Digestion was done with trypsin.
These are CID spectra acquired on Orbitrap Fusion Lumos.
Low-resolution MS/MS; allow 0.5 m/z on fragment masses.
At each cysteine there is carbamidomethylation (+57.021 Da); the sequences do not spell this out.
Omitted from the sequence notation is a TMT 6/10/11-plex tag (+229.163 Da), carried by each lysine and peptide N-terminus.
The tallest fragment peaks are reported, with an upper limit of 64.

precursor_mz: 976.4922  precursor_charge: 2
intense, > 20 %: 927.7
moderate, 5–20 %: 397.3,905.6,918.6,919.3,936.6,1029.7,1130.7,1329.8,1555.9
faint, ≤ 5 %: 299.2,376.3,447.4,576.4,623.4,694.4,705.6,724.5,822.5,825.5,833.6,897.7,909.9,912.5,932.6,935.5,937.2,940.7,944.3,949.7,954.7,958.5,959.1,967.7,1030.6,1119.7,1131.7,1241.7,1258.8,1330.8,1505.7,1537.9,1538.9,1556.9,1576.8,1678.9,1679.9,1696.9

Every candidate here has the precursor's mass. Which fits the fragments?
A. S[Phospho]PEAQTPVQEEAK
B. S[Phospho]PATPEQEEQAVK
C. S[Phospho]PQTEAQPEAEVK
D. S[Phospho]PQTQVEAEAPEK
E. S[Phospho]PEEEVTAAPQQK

A
Number of matched b and y ions: 18 for A, 6 for B, 6 for C, 5 for D and 6 for E.

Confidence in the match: 99%
Fragment matches: y1 at 376.3; b1 at 397.3; y2 at 447.4; b3 at 623.4; b4 at 694.4; b5-H3PO4 at 724.5; b5 at 822.5; b6-H3PO4 at 825.5; y5 at 833.6; b6-H2O at 905.6; precursor-H3PO4++ at 927.7; y7 at 1029.7; y7 isotope at 1030.6; b8 at 1119.7; y8 at 1130.7; y8 isotope at 1131.7; y9 at 1258.8; y10 at 1329.8; y10 isotope at 1330.8; b11 at 1505.7; y12-H2O at 1537.9; y12 at 1555.9; y12 isotope at 1556.9; b12 at 1576.8